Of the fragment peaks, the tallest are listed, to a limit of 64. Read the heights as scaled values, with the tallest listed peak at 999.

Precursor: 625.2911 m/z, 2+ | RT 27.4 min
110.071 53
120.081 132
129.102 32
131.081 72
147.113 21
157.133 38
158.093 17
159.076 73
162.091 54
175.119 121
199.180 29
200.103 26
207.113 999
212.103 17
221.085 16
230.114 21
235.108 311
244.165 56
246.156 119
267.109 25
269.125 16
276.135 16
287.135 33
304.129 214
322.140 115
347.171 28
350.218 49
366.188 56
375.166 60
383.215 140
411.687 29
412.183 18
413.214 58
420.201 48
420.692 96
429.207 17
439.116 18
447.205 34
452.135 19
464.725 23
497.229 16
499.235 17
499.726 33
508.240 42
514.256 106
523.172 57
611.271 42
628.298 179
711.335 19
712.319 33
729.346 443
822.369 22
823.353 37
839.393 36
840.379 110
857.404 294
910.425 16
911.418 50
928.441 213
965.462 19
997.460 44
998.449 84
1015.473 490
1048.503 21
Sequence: SFSAQTNMHAR
Confidence in the match: 0.99
Theoretical neutral mass: 1248.5670 Da | Source protein: Rho GTPase-activating protein 30 (ARHGAP30, Q7Z6I6) | Species: Homo sapiens | Measured neutral mass: 1248.568 Da
Peak assignments: 110.071 = immonium H, 120.081 = immonium F, 131.081 = internal SA-CO, 158.093 = y1-NH3, 159.076 = internal SA, 175.119 = y1, 200.103 = internal AQ, 207.113 = a2, 212.103 = internal QT-H2O, 230.114 = internal QT, 235.108 = b2, 246.156 = y2, 269.125 = internal SAQ-H2O, 287.135 = internal SAQ, 304.129 = b3-H2O, 322.140 = b3, 366.188 = y3-NH3, 375.166 = b4-H2O, 383.215 = y3, 420.201 = y7-H2O++, 420.692 = y7-NH3++, 429.207 = y7++, 464.725 = y8++, 497.229 = y4-NH3, 499.235 = y9-H2O++, 499.726 = y9-NH3++, 508.240 = y9++, 514.256 = y4, 611.271 = y5-NH3, 628.298 = y5, 711.335 = y6-H2O, 712.319 = y6-NH3, 729.346 = y6, 839.393 = y7-H2O, 840.379 = y7-NH3, 857.404 = y7, 910.425 = y8-H2O, 911.418 = y8-NH3, 928.441 = y8, 997.460 = y9-H2O, 998.449 = y9-NH3, 1015.473 = y9

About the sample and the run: The biological source of the sample is Homo sapiens. The fragments were produced by HCD.